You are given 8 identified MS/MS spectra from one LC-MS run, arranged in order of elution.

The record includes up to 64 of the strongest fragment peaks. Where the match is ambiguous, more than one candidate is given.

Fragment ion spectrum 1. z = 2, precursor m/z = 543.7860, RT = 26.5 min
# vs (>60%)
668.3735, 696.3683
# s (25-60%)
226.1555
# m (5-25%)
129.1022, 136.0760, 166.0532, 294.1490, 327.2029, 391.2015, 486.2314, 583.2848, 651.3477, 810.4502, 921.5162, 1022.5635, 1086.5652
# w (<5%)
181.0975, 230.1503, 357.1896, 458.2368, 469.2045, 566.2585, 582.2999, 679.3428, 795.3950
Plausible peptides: {"REAEPIPKM[Oxidation]": 0.99}
Backbone bonds with an ion: 6 of 8
Order taken from the database: R1-A3
Interpreted peaks:
ion	m/z
y1	166.0532
int PK	226.1555
y2-64	230.1503
y2	294.1490
y3-64	327.2029
b3	357.1896
y3	391.2015
a4	458.2368
b4-17	469.2045
b4	486.2314
b5-17	566.2585
b5	583.2848
a6	668.3735
b6-17	679.3428
b6	696.3683
b8	921.5162
precursor	1086.5652

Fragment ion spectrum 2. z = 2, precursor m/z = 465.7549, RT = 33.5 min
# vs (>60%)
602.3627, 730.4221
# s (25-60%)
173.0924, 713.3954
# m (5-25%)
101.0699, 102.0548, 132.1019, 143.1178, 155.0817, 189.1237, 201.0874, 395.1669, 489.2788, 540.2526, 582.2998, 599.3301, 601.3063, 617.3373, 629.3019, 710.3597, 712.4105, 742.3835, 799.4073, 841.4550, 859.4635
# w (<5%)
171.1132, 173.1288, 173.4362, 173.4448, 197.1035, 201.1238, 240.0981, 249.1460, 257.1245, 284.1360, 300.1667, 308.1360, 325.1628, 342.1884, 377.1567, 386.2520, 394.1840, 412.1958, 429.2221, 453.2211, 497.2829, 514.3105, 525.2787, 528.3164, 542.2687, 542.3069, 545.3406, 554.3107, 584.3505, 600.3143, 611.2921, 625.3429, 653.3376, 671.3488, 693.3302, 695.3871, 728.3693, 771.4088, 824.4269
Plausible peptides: {"AEQGRSLGL": 0.99}
Backbone bonds with an ion: 8 of 8
Order taken from the database: none
Interpreted peaks:
ion	m/z
imm Q	101.0699
imm E	102.0548
y1	132.1019
y2-18	171.1132
a2	173.0924
int SL-28	173.1288
y2	189.1237
b2	201.0874
int SL	201.1238
int QGR	342.1884
int QGRS	429.2221
y5-17	528.3164
b5	542.2687
y5	545.3406
y6-18	584.3505
a6	601.3063
y6	602.3627
b6-18	611.2921
b6	629.3019
y7-18	712.4105
y7-17	713.3954
y7	730.4221
b7	742.3835
a8	771.4088
b8	799.4073
y8-18	841.4550
y8	859.4635

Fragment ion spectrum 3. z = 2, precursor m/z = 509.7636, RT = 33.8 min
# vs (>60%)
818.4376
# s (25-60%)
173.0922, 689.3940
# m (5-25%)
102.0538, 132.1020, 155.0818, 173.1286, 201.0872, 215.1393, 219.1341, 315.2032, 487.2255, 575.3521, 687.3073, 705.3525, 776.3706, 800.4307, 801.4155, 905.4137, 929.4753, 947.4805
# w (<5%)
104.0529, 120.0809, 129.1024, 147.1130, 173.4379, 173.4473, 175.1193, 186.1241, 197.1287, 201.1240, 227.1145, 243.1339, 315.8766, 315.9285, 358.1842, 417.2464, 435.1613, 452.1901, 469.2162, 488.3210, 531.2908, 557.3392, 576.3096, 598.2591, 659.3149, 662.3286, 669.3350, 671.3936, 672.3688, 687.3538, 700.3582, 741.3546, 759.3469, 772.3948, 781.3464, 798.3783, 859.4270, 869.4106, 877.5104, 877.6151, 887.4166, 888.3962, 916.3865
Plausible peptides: {"AEENSRISI": 0.99}
Backbone bonds with an ion: 8 of 8
Order taken from the database: none
Interpreted peaks:
ion	m/z
imm E	102.0538
y1	132.1020
a2	173.0922
b2	201.0872
y2-18	201.1240
y2	219.1341
int NSR	358.1842
int ENSR	487.2255
y4	488.3210
y5-18	557.3392
y5	575.3521
a6	659.3149
y6-17	672.3688
b6	687.3073
y6	689.3940
y7-18	800.4307
y7-17	801.4155
y7	818.4376
a8	859.4270
b8-18	869.4106
b8	887.4166
y8-18	929.4753
y8	947.4805

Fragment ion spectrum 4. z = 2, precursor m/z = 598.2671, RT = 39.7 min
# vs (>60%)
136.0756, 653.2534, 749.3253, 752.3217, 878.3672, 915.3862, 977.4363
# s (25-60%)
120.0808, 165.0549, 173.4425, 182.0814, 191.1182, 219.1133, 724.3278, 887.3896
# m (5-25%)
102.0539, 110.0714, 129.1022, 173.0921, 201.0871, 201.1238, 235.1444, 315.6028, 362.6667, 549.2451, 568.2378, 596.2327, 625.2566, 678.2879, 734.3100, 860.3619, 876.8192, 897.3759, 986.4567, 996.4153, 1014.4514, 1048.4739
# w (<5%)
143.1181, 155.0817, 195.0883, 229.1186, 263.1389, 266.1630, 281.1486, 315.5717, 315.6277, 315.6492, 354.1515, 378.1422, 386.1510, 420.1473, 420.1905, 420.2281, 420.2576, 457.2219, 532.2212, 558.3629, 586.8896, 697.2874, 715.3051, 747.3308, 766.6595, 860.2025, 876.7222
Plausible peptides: {"AEEEHGVYVY": 0.99}
Backbone bonds with an ion: 6 of 9
Order taken from the database: A1-E2, E3-H5
Interpreted peaks:
ion	m/z
imm E	102.0539
imm H	110.0714
imm Y	136.0756
a2	173.0921
y1	182.0814
int HG	195.0883
b2	201.0871
y2-18	263.1389
y2	281.1486
int HGVY	457.2219
a5	568.2378
b5	596.2327
a6	625.2566
b6	653.2534
a7	724.3278
b7-18	734.3100
b7	752.3217
a8	887.3896
b8-18	897.3759
b8	915.3862
y8-18	977.4363
a9	986.4567
b9	1014.4514

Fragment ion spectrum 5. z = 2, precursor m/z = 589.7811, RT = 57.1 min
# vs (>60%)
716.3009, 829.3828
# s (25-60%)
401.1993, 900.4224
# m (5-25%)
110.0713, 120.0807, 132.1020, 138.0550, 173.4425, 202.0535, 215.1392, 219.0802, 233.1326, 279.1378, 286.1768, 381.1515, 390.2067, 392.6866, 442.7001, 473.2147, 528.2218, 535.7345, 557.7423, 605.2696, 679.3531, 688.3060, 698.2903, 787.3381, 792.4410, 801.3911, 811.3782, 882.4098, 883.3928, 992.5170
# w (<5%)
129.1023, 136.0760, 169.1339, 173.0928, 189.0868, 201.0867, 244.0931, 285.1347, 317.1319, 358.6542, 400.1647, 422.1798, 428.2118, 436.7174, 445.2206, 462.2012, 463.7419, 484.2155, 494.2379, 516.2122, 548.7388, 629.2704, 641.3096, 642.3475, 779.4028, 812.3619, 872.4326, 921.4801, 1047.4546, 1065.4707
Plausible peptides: {"STFHDQIAM[Oxidation]L": 0.99}
Backbone bonds with an ion: 6 of 9
Order taken from the database: S1-T2, F3-H4, D5-Q6
Interpreted peaks:
ion	m/z
imm H	110.0713
imm F	120.0807
y1	132.1020
b2	189.0868
y2-64	215.1392
int AM[Oxidation]	219.0802
int DQ	244.0931
y2	279.1378
int FH	285.1347
y3-64	286.1768
b6^2	358.6542
int HDQ	381.1515
int FHD	400.1647
int DQIA	428.2118
a4	445.2206
b4	473.2147
int HDQI	494.2379
int FHDQ	528.2218
y6-64	642.3475
a6	688.3060
b6-18	698.2903
b6	716.3009
y7-64	779.4028
a7	801.3911
b7-18	811.3782
b7-17	812.3619
b7	829.3828
a8	872.4326
b8-18	882.4098
b8-17	883.3928
b8	900.4224
b9	1047.4546

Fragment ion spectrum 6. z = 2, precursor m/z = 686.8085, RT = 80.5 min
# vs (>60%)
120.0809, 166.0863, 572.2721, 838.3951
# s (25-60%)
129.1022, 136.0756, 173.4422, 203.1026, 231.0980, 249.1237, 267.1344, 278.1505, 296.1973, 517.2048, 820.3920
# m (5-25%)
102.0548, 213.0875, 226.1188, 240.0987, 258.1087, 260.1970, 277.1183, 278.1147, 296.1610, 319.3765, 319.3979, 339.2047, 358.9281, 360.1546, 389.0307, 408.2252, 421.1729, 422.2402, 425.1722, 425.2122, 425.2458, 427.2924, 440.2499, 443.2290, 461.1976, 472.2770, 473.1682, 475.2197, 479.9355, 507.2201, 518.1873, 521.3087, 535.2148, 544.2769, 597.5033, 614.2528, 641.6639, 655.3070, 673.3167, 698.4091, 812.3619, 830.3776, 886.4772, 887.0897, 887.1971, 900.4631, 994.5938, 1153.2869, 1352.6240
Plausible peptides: {"QEYNPPTFETF": 0.99}
Backbone bonds with an ion: 5 of 10
Order taken from the database: Q1-E2, P5-E9
Interpreted peaks:
ion	m/z
imm E	102.0548
imm F	120.0809
imm Y	136.0756
y1	166.0863
b2-18	240.0987
y2-18	249.1237
b2	258.1087
y2	267.1344
int PPT-18	278.1505
int PPT	296.1610
b3	421.1729
int PPTF	443.2290
int PTFE	475.2197
a4	507.2201
b4-18	517.2048
b4-17	518.1873
b4	535.2148
int PPTFE	572.2721
b5-18	614.2528
int PPTFET	673.3167
b7-18	812.3619
y7-18	820.3920
y7	838.3951

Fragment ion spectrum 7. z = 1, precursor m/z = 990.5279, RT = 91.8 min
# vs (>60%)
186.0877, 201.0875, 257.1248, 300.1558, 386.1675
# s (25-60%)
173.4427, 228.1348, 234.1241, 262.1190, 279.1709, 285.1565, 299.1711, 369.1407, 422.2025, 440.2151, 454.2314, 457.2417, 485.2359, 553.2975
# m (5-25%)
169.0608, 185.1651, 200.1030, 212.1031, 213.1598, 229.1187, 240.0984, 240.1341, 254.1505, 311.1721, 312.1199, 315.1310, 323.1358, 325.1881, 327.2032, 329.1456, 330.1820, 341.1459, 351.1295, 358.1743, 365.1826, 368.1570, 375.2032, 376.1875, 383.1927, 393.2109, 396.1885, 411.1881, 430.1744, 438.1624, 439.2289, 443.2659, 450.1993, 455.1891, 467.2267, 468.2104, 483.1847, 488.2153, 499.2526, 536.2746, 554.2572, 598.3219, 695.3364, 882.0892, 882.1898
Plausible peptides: {"GQAEVLNFL": 0.99}
Backbone bonds with an ion: 6 of 8
Order taken from the database: G1-Q2, F8-L9
Interpreted peaks:
ion	m/z
b2	186.0877
b3	257.1248
y2	279.1709
int AEV	300.1558
int VLN	327.2032
int QAE	329.1456
a4	358.1743
b4-18	368.1570
b4-17	369.1407
y3-18	375.2032
b4	386.1675
y3	393.2109
a5	457.2417
b5-18	467.2267
b5-17	468.2104
b5	485.2359
b6	598.3219
b7-17	695.3364

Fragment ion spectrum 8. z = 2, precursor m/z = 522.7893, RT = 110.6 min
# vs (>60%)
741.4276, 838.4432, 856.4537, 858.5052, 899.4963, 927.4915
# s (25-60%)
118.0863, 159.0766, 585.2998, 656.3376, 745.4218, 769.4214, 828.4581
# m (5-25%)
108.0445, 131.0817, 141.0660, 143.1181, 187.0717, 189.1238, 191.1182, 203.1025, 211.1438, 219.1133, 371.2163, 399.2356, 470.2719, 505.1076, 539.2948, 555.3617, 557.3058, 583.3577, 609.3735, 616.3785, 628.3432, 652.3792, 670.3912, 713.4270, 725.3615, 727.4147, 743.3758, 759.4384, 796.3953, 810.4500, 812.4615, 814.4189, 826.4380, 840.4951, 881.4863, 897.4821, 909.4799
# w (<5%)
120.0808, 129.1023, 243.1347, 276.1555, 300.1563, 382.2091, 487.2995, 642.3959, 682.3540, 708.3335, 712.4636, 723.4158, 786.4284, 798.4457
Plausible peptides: {"GELERALSAV": 0.99}
Backbone bonds with an ion: 8 of 9
Order taken from the database: G1-E2
Interpreted peaks:
ion	m/z
y1	118.0863
a2	159.0766
b2	187.0717
y2	189.1238
int EL	243.1347
y3	276.1555
b3	300.1563
int LER	399.2356
int LERA	470.2719
a5	557.3058
b5	585.2998
y6	616.3785
a6	628.3432
b6	656.3376
y7-18	727.4147
a7	741.4276
y7	745.4218
b7	769.4214
a8	828.4581
b8-18	838.4432
y8-18	840.4951
b8	856.4537
y8	858.5052
a9	899.4963
b9-18	909.4799
b9	927.4915

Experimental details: The specimen is from Homo sapiens. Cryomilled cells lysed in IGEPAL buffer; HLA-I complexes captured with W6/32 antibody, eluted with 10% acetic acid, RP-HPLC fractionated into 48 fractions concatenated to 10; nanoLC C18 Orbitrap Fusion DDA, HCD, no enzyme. Protease treatment was omitted before the peptides were measured. Which instrument? Orbitrap Fusion.